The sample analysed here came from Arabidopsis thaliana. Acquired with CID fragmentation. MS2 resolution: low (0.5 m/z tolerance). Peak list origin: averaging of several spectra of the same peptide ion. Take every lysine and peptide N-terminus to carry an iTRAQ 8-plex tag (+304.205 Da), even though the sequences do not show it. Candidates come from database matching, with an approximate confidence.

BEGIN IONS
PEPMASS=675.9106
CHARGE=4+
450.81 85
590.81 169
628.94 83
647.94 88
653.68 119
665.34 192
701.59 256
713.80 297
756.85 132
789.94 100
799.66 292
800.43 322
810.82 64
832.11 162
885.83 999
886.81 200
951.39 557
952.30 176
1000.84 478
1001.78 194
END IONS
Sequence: VLGLRPFDVQLIGGMVLHK - 60%; else another sequence or form - 40%
Annotation: y3 (701.59) | y4 (800.43) | b14(2+) (885.83) | b15(2+) (951.39) | b16(2+) (1000.84)